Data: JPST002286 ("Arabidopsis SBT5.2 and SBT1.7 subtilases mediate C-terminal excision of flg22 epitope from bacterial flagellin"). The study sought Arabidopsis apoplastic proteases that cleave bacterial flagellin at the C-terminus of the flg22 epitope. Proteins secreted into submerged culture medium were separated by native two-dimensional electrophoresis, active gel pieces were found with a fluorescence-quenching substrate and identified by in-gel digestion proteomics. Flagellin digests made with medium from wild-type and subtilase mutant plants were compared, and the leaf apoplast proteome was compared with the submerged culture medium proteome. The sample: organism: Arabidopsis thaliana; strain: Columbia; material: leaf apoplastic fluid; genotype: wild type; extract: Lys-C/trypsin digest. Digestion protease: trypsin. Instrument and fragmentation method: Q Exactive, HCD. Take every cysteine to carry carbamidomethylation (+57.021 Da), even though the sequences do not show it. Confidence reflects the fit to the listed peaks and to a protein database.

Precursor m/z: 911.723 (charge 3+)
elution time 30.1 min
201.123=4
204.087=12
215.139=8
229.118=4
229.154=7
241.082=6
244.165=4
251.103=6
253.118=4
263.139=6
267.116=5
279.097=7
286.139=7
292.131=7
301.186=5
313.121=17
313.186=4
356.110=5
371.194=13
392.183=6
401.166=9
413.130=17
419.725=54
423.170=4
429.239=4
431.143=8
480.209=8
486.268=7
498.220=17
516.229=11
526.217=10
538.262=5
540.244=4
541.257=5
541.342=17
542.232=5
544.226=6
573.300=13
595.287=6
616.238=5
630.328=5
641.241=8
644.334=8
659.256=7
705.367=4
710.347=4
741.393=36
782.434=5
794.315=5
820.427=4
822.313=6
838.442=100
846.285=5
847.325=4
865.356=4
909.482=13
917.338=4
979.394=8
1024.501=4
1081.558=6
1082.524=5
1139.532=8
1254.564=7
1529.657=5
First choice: MYQGAGGEAGGPGASGMDDDAPPASGGAGPK 99%
Mods: none; Theoretical neutral mass: 2732.1443 Da; Backbone bonds with an ion: 17 of 30; Measured neutral mass: 2732.147 Da; Order not fixed by the main ion series: M1-Q3, G4-E8, P12-A14, S15-M17, G27-A28, P30-K31
Fragment assignments: 244.165 is y2, 301.186 is y3, 429.239 is y5, 486.268 is y6, 573.300 is y7, 644.334 is y8, 741.393 is y9, 371.194 is y9++, 838.442 is y10, 419.725 is y10++, 909.482 is y11, 1024.501 is y12, 1139.532 is y13, 1254.564 is y14, 1529.657 is y17, 423.170 is b3, 794.315 is b8, 865.356 is b9, 979.394 is b11, 820.427 is y10-H2O, 847.325 is b9-H2O, 267.116 is a2, 292.131 is internal YQ